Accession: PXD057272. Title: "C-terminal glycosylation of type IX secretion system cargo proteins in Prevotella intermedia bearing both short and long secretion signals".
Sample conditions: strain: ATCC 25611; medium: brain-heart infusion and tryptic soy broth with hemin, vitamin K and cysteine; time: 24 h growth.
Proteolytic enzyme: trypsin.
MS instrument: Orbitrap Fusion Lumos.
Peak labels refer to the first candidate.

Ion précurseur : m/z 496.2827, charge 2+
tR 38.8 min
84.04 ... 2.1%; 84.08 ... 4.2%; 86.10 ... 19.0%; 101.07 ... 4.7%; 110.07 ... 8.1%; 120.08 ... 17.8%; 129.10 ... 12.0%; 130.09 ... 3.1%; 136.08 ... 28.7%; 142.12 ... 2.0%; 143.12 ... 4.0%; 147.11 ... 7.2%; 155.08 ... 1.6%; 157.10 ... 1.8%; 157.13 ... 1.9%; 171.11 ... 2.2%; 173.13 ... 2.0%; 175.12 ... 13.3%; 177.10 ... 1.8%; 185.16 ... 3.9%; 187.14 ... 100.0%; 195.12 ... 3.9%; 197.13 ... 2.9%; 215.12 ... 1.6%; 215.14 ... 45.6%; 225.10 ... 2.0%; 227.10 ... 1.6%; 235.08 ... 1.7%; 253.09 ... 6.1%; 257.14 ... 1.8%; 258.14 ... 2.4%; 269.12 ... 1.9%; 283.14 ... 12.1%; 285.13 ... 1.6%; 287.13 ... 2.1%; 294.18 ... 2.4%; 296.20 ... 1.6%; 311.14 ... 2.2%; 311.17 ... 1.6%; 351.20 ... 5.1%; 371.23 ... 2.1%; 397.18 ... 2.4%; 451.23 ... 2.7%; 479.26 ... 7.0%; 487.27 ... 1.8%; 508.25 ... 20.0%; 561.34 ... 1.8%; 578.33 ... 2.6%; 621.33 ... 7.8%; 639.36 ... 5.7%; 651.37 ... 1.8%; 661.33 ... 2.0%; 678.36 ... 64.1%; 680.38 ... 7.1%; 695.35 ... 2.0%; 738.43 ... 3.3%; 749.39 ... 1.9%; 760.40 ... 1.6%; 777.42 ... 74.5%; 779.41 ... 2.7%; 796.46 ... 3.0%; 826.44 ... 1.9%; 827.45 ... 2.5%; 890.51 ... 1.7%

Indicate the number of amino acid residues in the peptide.
9 residues in total.

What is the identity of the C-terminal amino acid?
R, arginine.

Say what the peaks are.
175.12 (y1); 451.23 (y3); 508.25 (y4); 621.33 (y5); 311.17 (y5^2+); 678.36 (y6); 777.42 (y7); 890.51 (y8); 215.14 (b2); 371.23 (b4); 287.13 (y2-17); 661.33 (y6-17); 760.40 (y7-17); 197.13 (b2-18); 296.20 (b3-18); 187.14 (a2); 487.27 (parent-18^2+); 129.10 (internal-VG-28); 143.12 (internal-GL-28); 157.10 (internal-VG); 171.11 (internal-GL); 84.04 (E-18 immonium); 86.10 (L/I immonium); 120.08 (F immonium)

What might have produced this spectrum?
TLVGLGFER (secure)

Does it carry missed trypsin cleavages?
No site was missed.

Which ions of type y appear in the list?
y1, y3, y4, y5, y6, y7 and y8.